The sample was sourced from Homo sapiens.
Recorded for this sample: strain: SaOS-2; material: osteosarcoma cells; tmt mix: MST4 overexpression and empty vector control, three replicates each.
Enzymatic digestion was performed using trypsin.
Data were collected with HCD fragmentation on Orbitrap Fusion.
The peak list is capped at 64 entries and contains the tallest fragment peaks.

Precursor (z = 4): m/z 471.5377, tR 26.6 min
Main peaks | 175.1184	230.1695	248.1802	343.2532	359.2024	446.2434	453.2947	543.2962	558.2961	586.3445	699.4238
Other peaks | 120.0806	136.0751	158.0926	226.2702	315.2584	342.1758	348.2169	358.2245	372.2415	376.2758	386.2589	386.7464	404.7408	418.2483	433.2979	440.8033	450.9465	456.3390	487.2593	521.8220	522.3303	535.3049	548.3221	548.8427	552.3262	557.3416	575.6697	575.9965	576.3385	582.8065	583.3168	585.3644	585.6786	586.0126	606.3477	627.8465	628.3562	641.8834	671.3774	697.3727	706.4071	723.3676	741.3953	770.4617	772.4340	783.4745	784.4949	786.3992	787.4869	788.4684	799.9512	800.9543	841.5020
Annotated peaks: 230.1695 is whole tag; 453.2947 is y4++; 699.4238 is b5; 343.2532 is b1; 376.2758 is y1; 433.2979 is y2; 548.3221 is y3; 770.4617 is b6; 841.5020 is b7; 348.2169 is y5+++; 456.3390 is b2; 521.8220 is y5++; 557.3416 is y6++; 315.2584 is a1
Interpretation: [TMT6plex]-IIEGGAAHK[TMT6plex]DGK[TMT6plex] [99%]
PTMs: a TMT 6/10/11-plex tag on the N-terminus, a TMT 6/10/11-plex tag on K9 and a TMT 6/10/11-plex tag on K12; Elemental formula: C75[13C]12H146N19[15N]3O23; Error: -1.5 ppm; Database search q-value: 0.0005; From protein: Disks large homolog 1 (DLG1, Q12959); Species: Homo sapiens; Observed mass: 1882.122 Da; Stretches of unproven order: E3-G5